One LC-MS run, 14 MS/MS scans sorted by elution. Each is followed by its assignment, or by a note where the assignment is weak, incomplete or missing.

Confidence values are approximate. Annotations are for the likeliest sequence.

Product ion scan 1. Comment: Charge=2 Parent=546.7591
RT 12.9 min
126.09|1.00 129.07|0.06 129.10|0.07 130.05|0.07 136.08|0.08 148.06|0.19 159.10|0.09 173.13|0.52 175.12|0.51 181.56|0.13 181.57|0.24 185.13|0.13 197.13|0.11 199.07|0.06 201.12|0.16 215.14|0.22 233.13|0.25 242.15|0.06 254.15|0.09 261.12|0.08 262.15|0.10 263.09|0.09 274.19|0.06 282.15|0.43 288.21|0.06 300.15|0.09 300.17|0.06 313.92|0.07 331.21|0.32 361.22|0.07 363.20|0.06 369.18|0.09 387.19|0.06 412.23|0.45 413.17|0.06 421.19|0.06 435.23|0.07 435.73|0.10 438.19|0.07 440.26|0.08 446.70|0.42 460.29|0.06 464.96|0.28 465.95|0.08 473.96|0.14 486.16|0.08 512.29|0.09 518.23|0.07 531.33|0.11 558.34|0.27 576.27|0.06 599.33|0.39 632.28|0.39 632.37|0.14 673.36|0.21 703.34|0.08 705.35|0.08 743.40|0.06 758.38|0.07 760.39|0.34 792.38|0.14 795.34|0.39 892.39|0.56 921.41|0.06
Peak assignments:
175.12 y1 +R
518.23 y4 +NND
632.28 y5 +N
795.34 y6 +Y
892.39 y7 +P
446.70 y7^2
201.12 b2 +TV
438.19 y7-NH3^2
173.13 a2
136.08 imm(Y)
Suggested sequence: TVPYNNNDR
Probability correct: 85%
Runners-up: none
Share of listed intensity explained: 28%
Cleavages seen: 5 of 8
Species: Saccharomyces cerevisiae

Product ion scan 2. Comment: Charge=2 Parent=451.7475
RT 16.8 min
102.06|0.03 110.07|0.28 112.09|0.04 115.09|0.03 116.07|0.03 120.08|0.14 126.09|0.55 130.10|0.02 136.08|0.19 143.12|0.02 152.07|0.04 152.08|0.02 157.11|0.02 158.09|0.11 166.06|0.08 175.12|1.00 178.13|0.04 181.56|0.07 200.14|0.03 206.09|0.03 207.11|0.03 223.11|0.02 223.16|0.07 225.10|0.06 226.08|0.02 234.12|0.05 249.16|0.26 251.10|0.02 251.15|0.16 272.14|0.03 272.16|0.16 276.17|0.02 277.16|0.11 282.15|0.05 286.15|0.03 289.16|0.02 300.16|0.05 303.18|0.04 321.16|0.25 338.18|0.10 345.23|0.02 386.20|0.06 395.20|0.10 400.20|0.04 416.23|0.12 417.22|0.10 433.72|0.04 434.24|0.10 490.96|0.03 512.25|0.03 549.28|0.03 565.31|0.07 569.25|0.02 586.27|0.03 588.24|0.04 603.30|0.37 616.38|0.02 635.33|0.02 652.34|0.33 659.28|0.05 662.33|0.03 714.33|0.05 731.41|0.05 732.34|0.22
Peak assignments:
175.12 y1 +R
289.16 y2 +N
565.31 y4 +YL
652.34 y5 +S
395.20 y6^2 +H
251.15 b2 +LH
338.18 b3 +S
157.11 y1-H2O
158.09 y1-NH3
272.14 y2-NH3
386.20 y6-H2O^2
223.16 a2
223.11 internal SY-CO
225.10 internal HS
249.16 internal YL-CO
251.10 internal SY
277.16 internal YL
110.07 imm(H)
112.09 imm(R-NH3)
136.08 imm(Y)
Suggested sequence: LHSYLNR
Probability correct: 75%
Runners-up: none

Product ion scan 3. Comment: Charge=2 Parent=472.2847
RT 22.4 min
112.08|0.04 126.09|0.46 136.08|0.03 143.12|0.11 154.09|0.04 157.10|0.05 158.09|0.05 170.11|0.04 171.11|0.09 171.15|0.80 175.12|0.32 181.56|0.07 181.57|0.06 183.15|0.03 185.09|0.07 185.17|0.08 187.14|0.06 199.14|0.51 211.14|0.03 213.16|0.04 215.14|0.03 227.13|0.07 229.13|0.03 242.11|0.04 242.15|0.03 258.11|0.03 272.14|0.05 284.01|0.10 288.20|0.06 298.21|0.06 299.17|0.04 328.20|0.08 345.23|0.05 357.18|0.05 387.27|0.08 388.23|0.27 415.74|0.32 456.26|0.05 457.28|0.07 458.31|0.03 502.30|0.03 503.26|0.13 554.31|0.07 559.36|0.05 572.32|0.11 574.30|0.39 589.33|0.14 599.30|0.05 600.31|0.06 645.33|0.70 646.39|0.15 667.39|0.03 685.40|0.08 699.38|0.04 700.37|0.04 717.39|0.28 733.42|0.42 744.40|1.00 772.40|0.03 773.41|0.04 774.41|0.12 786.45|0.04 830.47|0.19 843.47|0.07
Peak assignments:
175.12 y1 +R
345.23 y2 +K[Acetyl]
458.31 y3 +I
559.36 y4 +T
646.39 y5 +S
733.42 y6 +S
830.47 y7 +P
415.74 y7^2
211.14 b2 +IP
158.09 y1-NH3
328.20 y2-NH3
183.15 a2
126.09 imm(K(ac)-NH3)
143.12 imm(K(ac))
Suggested sequence: IPSSTIK[Acetyl]R
Probability correct: 99%
Runners-up: none
Share of listed intensity explained: 26%
Cleavages seen: 7 of 7
Species: Saccharomyces cerevisiae
Probable second peptide in the scan: VVVAADVNR [z=2] - b2 199.14, b3 298.21, y3 388.23, y4 503.26, y5 574.30, y6 645.33, y7 744.40, y8 843.47

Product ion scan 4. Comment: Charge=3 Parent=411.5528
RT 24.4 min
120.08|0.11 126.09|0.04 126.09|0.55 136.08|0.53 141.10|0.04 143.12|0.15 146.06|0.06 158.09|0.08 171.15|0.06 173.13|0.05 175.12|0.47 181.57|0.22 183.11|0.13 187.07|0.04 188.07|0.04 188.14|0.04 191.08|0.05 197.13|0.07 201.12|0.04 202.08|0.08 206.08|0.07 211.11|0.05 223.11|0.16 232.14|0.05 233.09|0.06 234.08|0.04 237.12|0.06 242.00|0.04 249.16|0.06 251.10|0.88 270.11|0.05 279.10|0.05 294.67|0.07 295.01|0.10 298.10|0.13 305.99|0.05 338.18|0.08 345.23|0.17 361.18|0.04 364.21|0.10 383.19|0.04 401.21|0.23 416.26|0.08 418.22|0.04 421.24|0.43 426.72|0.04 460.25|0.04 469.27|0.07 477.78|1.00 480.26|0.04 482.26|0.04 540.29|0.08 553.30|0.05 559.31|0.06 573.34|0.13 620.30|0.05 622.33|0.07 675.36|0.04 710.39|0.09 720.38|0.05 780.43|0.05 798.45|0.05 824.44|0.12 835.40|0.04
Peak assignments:
175.12 y1 +R
401.21 y3 +PE
364.21 y5^2 +K[Acetyl]R
421.24 y6^2 +N
477.78 y7^2 +L
559.31 y8^2 +Y
279.10 b2 +DY
158.09 y1-NH3
540.29 y4-NH3
710.39 y5-NH3
824.44 y6-NH3
469.27 y7-NH3^2
251.10 a2
126.09 imm(K(ac)-NH3)
136.08 imm(Y)
143.12 imm(K(ac))
Suggested sequence: DYLNK[Acetyl]RPER
Probability correct: 98%
Runners-up: none
Share of listed intensity explained: 61%
Cleavages seen: 6 of 8
Species: Saccharomyces cerevisiae

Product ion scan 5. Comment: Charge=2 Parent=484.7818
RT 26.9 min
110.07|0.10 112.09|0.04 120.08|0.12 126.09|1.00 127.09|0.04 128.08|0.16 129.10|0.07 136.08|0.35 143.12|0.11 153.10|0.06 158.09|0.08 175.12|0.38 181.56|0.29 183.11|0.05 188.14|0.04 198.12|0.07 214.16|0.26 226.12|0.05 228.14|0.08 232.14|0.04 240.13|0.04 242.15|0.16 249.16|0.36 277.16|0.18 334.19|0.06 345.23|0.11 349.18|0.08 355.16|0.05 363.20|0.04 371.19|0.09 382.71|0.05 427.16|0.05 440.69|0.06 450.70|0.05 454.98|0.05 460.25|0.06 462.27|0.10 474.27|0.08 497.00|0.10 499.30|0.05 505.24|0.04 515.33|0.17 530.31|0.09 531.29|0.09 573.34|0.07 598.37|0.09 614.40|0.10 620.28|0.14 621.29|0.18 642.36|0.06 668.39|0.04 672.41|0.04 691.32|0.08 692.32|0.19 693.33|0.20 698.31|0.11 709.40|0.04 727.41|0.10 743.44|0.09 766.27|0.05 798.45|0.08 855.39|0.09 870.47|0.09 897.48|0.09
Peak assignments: -
Suggested sequence: unidentified

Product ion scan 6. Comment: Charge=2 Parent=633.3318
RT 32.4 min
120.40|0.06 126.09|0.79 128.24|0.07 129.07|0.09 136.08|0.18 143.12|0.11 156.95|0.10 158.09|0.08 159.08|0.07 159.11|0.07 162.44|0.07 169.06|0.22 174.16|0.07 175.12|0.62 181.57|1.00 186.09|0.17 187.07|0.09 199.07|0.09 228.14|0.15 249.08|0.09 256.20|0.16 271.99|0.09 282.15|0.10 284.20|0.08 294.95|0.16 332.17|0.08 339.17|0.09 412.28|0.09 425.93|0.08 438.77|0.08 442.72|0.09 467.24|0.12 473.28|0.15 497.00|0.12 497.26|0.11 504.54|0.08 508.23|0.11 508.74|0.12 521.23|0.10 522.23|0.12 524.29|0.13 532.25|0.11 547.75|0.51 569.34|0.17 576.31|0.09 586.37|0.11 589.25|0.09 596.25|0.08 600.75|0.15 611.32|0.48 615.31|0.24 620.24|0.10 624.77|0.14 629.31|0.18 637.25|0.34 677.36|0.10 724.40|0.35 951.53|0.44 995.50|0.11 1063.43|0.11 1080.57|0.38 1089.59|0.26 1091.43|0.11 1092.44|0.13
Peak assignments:
175.12 y1 +R
524.29 y4 +SVY
611.32 y5 +S
724.40 y6 +I
951.53 y8 +GK[Acetyl]
1080.57 y9 +E
186.09 b2 +GQ
169.06 b2-NH3
158.09 a2
126.09 imm(K(ac)-NH3)
136.08 imm(Y)
143.12 imm(K(ac))
Suggested sequence: GQEGK[Acetyl]ISSVYR
Probability correct: 90%
Runners-up: none
Share of listed intensity explained: 35%
Cleavages seen: 6 of 10

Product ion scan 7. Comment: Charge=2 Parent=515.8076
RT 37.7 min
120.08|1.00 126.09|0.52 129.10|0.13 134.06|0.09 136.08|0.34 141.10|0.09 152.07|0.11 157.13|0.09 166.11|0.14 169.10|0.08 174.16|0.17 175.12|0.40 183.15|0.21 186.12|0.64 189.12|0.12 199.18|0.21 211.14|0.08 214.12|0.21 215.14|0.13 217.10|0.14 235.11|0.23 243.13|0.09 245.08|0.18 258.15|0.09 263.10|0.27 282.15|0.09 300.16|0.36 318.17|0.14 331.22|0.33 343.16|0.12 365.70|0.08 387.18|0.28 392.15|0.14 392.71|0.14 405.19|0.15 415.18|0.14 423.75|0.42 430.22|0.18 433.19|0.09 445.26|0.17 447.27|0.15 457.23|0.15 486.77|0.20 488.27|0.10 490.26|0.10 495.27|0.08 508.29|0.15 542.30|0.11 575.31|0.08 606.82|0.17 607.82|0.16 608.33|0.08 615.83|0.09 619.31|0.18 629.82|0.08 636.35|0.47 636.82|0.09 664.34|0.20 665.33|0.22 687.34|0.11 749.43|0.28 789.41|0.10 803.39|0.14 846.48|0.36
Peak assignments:
175.12 y1 +R
508.29 y3 +YK[Acetyl]
636.35 y4 +Q
749.43 y5 +L
846.48 y6 +P
423.75 y6^2
157.13 a2
126.09 imm(K(ac)-NH3)
136.08 imm(Y)
Suggested sequence: IAPLQYK[Acetyl]R
Probability correct: 85%
Runners-up: none
Share of listed intensity explained: 24%
Cleavages seen: 5 of 7
Species: Saccharomyces cerevisiae

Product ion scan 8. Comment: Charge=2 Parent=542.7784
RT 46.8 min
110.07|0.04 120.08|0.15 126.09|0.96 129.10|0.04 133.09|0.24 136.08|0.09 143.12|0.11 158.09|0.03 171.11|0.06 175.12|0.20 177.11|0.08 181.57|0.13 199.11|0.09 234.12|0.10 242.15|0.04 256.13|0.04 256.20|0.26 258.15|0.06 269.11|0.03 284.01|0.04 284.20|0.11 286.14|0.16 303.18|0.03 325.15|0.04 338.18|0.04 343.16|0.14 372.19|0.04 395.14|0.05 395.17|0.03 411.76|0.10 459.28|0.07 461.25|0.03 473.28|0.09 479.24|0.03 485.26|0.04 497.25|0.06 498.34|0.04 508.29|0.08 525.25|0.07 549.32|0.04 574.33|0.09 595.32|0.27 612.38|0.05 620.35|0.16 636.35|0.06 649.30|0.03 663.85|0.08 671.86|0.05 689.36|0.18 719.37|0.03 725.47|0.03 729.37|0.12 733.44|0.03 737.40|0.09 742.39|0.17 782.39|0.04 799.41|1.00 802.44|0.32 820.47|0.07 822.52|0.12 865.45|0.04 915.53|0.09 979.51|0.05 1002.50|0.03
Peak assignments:
175.12 y1 +R
338.18 y2 +Y
508.29 y4 +GL
595.32 y5 +S
742.39 y6 +F
799.41 y7 +G
485.26 y8^2 +K[Acetyl]
286.14 b2 +DK[Acetyl]
343.16 b3 +G
158.09 y1-NH3
782.39 y7-NH3
269.11 b2-NH3
325.15 b3-H2O
258.15 a2
120.08 imm(F)
126.09 imm(K(ac)-NH3)
136.08 imm(Y)
143.12 imm(K(ac))
Suggested sequence: DK[Acetyl]GFSGLYR
Probability correct: 98%
Runners-up: none
Share of listed intensity explained: 49%
Cleavages seen: 7 of 8
Species: Saccharomyces cerevisiae

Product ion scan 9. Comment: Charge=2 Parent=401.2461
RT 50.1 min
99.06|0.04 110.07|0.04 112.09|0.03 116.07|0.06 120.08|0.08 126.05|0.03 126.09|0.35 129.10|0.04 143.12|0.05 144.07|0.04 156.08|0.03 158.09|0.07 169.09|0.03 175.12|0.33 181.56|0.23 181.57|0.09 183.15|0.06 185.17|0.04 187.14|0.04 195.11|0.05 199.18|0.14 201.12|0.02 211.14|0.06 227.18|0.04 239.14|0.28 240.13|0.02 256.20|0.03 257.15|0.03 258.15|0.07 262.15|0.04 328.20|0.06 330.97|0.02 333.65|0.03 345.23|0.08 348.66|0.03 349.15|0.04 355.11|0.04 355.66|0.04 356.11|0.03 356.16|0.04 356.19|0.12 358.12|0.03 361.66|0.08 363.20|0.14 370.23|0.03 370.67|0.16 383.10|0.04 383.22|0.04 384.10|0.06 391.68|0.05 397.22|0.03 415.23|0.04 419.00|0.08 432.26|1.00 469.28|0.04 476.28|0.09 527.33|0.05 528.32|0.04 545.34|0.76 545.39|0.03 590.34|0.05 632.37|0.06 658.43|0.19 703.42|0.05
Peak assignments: -
Suggested sequence: unassigned

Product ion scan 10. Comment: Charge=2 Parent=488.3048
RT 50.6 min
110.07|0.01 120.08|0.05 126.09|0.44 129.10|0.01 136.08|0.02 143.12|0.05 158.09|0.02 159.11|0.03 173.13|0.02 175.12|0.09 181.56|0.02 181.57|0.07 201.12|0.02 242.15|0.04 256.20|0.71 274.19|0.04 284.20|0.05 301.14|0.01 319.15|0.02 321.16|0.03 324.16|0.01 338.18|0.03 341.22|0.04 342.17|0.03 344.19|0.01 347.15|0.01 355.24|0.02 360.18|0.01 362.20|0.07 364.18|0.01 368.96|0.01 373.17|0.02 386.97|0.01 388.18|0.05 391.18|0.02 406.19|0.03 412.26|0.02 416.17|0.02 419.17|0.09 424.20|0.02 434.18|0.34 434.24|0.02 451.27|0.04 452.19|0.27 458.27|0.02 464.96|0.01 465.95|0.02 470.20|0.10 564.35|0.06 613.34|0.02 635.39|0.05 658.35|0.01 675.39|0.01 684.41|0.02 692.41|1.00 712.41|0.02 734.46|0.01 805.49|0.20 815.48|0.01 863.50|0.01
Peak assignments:
175.12 y1 +R
338.18 y2 +Y
451.27 y3 +L
564.35 y4 +L
635.39 y5 +A
692.41 y6 +G
805.49 y7 +I
284.20 b2 +K[Acetyl]I
341.22 b3 +G
412.26 b4 +A
158.09 y1-NH3
321.16 y2-NH3
434.24 y3-NH3
675.39 y6-NH3
143.12 a1
256.20 a2
242.15 internal IGA
355.24 internal IGAL
126.09 imm(K(ac)-NH3)
136.08 imm(Y)
Suggested sequence: K[Acetyl]IGALLYR
Probability correct: 99%
Runners-up: none
Share of listed intensity explained: 65%
Cleavages seen: 7 of 7
Species: Saccharomyces cerevisiae

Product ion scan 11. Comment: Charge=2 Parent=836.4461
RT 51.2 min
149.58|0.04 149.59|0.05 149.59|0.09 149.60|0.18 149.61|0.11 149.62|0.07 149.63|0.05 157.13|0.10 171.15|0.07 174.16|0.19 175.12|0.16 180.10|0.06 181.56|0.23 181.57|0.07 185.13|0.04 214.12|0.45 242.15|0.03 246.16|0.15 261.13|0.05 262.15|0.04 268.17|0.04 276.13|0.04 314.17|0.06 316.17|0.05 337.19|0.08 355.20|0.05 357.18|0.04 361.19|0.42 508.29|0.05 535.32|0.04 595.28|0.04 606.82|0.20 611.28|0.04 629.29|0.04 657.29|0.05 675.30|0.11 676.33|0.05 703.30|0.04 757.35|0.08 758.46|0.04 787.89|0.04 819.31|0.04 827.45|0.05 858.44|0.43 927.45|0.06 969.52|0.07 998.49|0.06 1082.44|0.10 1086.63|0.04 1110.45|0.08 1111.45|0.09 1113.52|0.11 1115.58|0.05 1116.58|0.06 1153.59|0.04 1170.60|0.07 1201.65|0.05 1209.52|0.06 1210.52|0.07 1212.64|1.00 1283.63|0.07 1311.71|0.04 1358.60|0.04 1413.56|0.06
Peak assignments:
175.12 y1 +R
262.15 y2 +S
858.44 y8
1115.58 y10 +SK[Acetyl]
1212.64 y11 +P
606.82 y11^2
1311.71 y12 +V
214.12 b2 +VN
361.19 b3 +F
268.17 internal K[Acetyl]P
337.19 internal PSK[Acetyl]-H2O
355.20 internal PSK[Acetyl]
1116.58 y10 iso1
Suggested sequence: VNFVPSK[Acetyl]PLSNNASR
Probability correct: 85%
Runners-up: none
Share of listed intensity explained: 46%
Cleavages seen: 7 of 14
Species: Saccharomyces cerevisiae

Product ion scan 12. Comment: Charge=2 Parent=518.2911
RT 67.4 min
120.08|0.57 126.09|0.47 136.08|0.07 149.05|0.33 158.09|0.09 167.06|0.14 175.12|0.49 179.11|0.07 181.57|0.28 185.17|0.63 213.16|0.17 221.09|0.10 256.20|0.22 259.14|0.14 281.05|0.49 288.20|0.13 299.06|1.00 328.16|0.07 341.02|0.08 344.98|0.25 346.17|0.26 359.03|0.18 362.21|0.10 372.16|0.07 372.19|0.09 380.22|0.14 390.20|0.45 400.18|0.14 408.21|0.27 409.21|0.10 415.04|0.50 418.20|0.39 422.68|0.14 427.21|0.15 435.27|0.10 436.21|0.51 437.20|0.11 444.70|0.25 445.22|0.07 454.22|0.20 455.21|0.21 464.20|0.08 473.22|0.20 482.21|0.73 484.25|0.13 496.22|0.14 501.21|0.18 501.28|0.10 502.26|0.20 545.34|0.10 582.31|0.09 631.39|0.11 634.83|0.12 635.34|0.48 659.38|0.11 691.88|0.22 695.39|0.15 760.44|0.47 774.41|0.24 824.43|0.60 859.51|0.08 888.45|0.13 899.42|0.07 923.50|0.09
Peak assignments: -
Suggested sequence: not identified

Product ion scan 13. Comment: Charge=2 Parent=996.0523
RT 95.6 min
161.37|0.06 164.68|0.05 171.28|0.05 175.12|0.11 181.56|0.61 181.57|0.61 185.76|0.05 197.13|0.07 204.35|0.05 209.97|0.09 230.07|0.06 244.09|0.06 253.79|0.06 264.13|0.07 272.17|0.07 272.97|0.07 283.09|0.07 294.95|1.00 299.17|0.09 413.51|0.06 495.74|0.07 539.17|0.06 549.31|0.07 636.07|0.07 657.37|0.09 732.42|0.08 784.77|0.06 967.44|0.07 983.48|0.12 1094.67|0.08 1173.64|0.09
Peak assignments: -
Suggested sequence: no confident match

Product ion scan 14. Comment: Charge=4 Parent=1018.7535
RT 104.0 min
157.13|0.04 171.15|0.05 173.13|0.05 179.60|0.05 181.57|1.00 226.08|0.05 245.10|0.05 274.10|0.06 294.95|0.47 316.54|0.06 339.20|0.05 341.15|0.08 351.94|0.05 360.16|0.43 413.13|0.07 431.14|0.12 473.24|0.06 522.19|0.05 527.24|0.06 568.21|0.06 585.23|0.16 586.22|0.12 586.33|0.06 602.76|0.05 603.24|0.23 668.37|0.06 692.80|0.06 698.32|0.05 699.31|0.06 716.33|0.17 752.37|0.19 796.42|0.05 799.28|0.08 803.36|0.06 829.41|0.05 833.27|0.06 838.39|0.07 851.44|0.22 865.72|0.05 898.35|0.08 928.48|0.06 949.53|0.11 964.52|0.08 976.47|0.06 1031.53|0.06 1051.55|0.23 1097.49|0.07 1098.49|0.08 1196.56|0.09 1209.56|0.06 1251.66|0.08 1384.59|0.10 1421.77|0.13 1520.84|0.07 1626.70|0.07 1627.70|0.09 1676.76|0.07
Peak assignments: -
Suggested sequence: no confident match

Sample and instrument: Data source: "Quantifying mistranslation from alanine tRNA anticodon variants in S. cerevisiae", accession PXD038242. The biological material was derived from Saccharomyces cerevisiae. Bead-beating lysis, reduction/alkylation, LysC digestion (or Sulfo-NHS acetylation plus trypsin for Lys variants), C18 stage-tip desalting; C18 nanoLC 95-min gradient, Orbitrap Eclipse data-dependent HCD MS/MS. Recorded for this sample: material: cells; medium: medium lacking leucine and uracil. The digestion used trypsin. The peptide ions were fragmented by HCD; the mass spectrometer was Orbitrap Eclipse.